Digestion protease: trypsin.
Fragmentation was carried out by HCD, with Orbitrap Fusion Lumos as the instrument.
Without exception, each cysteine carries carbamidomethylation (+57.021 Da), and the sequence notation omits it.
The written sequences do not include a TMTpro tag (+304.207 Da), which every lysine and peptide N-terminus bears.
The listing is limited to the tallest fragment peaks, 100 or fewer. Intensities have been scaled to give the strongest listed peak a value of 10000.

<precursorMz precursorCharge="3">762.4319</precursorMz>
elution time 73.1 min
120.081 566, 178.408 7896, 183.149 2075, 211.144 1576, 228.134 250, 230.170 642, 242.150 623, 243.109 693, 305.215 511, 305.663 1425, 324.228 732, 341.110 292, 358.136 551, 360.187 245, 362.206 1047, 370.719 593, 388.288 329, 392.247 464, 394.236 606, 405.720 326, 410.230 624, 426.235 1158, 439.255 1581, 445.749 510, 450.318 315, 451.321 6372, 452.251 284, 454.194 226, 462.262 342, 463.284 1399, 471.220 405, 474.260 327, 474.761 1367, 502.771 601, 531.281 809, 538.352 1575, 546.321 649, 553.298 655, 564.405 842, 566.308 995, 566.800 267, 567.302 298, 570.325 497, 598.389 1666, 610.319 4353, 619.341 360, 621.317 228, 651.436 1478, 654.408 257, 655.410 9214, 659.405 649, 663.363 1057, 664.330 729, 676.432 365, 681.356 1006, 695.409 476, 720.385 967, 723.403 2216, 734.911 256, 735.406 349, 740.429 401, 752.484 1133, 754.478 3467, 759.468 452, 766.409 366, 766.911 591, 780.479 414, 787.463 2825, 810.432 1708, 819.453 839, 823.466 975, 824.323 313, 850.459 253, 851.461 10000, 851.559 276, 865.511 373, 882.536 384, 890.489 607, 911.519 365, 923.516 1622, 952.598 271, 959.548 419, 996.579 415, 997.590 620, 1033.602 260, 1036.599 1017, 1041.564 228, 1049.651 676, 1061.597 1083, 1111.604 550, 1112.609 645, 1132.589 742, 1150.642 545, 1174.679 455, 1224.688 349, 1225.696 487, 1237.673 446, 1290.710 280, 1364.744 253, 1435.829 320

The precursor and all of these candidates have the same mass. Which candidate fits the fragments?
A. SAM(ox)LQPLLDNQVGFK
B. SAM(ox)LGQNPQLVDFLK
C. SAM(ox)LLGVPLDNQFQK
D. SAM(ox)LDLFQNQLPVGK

Chosen: A (SAM(ox)LQPLLDNQVGFK).

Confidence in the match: firm, 99%
Fragment annotation: Imm-F (120.081) | internal PL-CO (183.149) | internal PL (211.144) | internal QV (228.134) | internal LQ (242.150) | internal NQ (243.109) | cleaved tag (305.215) | internal PLL (324.228) | internal DNQ (358.136) | b1 (392.247) | internal PLLD (439.255) | y1 (451.321) | b2 (463.284) | internal LDNQ (471.220) | b3-CH4SO (546.321) | internal PLLDN (553.298) | y2 (598.389) | b3 (610.319) | y3 (655.410) | b4-CH4SO (659.405) | internal PLLDNQ (681.356) | a4 (695.409) | b4 (723.403) | y4 (754.478) | b5-CH4SO (787.463) | a5 (823.466) | b5 (851.461) | y5-NH3 (865.511) | y5 (882.536) | y6 (996.579) | a7 (1033.602) | b7 (1061.597) | y7 (1111.604) | y7+i (1112.609) | b8 (1174.679) | y8 (1224.688) | y8+i (1225.696)